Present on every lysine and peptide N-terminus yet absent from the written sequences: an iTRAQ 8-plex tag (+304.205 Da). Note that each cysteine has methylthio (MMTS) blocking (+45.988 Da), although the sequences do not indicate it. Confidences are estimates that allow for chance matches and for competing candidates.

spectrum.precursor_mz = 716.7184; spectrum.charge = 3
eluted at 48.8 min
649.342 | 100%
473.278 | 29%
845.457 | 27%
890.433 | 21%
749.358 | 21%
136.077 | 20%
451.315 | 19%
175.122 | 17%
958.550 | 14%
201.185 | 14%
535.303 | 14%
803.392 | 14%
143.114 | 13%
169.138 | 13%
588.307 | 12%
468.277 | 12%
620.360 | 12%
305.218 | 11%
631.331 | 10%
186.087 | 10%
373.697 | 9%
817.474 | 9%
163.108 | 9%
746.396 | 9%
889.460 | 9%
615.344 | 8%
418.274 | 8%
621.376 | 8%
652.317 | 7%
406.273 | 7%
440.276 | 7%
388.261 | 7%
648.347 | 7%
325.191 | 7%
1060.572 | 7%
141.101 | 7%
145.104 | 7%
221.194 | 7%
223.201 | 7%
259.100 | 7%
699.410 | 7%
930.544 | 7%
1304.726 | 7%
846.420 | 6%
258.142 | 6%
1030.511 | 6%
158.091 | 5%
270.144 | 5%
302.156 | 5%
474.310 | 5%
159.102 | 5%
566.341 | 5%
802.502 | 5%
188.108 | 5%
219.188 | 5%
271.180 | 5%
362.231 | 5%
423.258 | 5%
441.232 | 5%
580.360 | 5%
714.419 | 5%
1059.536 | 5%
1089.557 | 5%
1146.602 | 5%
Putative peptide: TENPVIMGLSSQNGQLR (firm)
Formula: C83[13C]7H154N27[15N]O30S | Precursor error: +1.0 ppm | Share of listed intensity explained: 38% | Bond coverage: 10 of 16 | Protein: Probable ATP-dependent RNA helicase DDX6 (DDX6, P26196) | Organism: Homo sapiens | Precursor neutral mass: 2147.133 Da
Ions assigned: 158.09 (y1-NH3); 175.12 (y1); 258.14 (int GLS); 271.18 (y2-NH3); 473.28 (y4); 535.30 (b2); 631.33 (b3-H2O); 649.34 (b3); 746.40 (b4); 845.46 (b5); 889.46 (y8); 958.55 (b6); 1059.54 (y10); 1146.60 (b8)

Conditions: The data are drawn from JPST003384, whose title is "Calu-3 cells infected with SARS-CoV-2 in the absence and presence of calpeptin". The origin of the sample is Homo sapiens. Recorded for this sample: strain: Calu-3; material: cells. Digested with trypsin. These spectra were measured on TripleTOF 5600.